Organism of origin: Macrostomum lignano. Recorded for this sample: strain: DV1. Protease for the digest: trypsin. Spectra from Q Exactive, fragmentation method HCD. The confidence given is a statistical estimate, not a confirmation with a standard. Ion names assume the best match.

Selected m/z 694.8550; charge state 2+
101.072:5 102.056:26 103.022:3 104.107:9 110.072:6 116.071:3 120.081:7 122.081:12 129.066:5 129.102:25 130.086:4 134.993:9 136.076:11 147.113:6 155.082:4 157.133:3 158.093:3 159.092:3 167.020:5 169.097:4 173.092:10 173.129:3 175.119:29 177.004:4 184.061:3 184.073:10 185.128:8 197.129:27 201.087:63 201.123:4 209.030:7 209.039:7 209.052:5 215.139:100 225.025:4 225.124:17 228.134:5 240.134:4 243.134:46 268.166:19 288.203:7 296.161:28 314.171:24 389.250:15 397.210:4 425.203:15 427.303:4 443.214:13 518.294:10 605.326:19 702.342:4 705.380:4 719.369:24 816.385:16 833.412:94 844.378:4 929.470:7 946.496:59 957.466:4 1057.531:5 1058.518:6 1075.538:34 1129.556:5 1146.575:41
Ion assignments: a2 at 215.139, y7 at 833.412, internal AE at 201.087, y8 at 946.496, b2 at 243.134, y10 at 1146.575, y9 at 1075.538, y1 at 175.119, b3-H2O at 296.161, a1 at 102.056, b3 at 314.171, y6 at 719.369, y5 at 605.326, b2-H2O at 225.124, y7-NH3 at 816.385, b4-H2O at 425.203, y3 at 389.250, b4 at 443.214, internal AE-CO at 173.092, y4 at 518.294, internal LA at 185.128, y8-NH3 at 929.470, y2 at 288.203, y9-NH3 at 1058.518, internal IN at 228.134, y10-NH3 at 1129.556, y9-H2O at 1057.531, y6-NH3 at 702.342, internal LA-CO at 157.133, y1-NH3 at 158.093
Sequence: ELAEINNSETLR (secure)
PTMs: none; Molecular formula: C57H97N17O23; Share of listed intensity explained: 75%; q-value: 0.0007; Precursor neutral mass: 1387.695 Da